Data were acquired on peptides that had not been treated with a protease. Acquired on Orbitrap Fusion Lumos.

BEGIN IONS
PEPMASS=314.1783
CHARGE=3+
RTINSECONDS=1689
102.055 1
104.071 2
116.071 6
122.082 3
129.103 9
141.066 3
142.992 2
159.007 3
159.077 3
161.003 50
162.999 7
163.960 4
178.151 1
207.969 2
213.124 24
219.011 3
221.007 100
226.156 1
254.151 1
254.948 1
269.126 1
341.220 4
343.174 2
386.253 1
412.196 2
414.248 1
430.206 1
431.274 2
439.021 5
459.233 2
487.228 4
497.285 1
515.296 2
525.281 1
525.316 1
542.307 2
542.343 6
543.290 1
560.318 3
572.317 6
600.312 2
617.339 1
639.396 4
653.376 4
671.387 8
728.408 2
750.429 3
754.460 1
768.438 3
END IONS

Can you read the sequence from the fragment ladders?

Precursor m/z 314.1783, charge 3+, neutral mass 939.513 Da.

From a start of water plus a proton (19.018), the y ions read from the C-terminal end:
y1 116.071: +97.053 = P
y2 213.124: +97.053 = P
y3 341.220: +128.096 = K
y ion 754.460: +413.240 = residues left unassigned
Interval from the last y ion to the full peptide (MH+): 186.06 = a mass that would fit W, or A + D, or E + G

b-ion ladder, read starting at the N-terminus, from a single proton (1.007):
b ion 343.174: +342.167 = a mass that would fit R + W
b ion 430.206: +87.032 = S
b ion 487.228: +57.022 = G
b ion 600.312: +113.084 = L/I
b ion 728.408: +128.096 = K
Last b ion to whole peptide (MH+, less water): 194.10 = a mass that would fit P + P

Across the two ladders, b 343.174 to the complement of y 754.460: 156.11 = R

What the steps support is <186.06>RSGLKPP; they leave the rest open. L is written for L/I.

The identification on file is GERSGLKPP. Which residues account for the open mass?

GE weighs 186.064, for the gap of 186.06.
The whole peptide comes to 939.514 Da, against 939.513 measured.

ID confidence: 0.99
Interpreted peaks:
116.071,y1
213.124,y2
341.220,y3
754.460,y7
343.174,b3
430.206,b4
487.228,b5
600.312,b6
728.408,b7
412.196,b4-H2O
159.077,a2
459.233,a5
572.317,a6
102.055,imm(E)